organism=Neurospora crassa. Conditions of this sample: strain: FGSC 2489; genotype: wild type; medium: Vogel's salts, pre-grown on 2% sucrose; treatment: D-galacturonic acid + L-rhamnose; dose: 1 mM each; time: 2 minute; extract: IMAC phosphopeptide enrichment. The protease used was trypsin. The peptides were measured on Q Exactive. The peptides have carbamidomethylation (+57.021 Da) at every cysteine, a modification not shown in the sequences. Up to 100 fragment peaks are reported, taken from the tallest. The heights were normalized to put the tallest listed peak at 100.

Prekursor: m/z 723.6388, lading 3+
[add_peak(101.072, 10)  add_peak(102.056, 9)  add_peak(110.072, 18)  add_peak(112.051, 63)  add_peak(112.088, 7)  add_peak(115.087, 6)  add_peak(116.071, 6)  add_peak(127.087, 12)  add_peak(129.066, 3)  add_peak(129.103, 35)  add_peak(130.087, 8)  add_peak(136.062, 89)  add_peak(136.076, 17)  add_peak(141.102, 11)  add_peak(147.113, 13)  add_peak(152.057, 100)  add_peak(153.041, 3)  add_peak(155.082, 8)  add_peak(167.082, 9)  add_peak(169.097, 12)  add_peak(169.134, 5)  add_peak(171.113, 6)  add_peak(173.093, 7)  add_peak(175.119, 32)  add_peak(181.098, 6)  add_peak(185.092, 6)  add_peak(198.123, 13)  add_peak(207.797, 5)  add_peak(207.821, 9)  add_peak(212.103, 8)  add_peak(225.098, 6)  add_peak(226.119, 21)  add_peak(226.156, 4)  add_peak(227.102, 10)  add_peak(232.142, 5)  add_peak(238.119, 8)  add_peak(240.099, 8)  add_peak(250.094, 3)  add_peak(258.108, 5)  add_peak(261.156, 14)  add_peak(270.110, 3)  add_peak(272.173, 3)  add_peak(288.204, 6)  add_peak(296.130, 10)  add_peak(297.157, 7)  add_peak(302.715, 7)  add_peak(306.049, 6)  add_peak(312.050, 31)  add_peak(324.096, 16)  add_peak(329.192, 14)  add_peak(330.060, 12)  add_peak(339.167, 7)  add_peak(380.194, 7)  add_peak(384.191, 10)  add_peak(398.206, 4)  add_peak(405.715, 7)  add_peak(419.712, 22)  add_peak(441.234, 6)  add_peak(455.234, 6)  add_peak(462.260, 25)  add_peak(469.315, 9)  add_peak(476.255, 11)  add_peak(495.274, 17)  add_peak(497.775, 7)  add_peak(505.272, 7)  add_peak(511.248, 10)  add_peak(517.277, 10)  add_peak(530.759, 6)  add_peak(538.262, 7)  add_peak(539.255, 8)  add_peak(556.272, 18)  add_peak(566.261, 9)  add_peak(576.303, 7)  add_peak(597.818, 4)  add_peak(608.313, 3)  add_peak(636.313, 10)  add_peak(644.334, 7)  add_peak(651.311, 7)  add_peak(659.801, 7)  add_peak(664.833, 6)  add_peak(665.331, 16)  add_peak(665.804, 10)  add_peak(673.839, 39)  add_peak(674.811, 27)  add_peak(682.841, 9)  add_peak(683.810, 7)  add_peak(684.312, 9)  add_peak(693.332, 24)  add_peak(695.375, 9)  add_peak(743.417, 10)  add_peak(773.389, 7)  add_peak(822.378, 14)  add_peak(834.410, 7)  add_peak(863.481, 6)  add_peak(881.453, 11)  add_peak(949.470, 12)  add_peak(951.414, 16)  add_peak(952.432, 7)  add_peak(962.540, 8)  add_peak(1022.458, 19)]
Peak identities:
175.119  y1
539.255  y4
636.313  y5
693.332  y6
822.378  y7
951.414  y8
1022.458  y9
102.056  imm. E
112.088  imm. R-NH3
136.076  imm. Y
Possible sequences:
- ARSDS[Phospho]KAS[Phospho]AIAEEGPNYSR (low, 45%)
- ARS[Phospho]DSKAS[Phospho]AIAEEGPNYSR (very low, 30%)
- ARS[Phospho]DS[Phospho]KASAIAEEGPNYSR (very low, 10%)
These differ only in where the modification sits.
From protein: AB hydrolase-1 domain-containing protein (NCU11287, A7UWH6)
Taxon: Neurospora crassa
Neutral mass: 2167.895 Da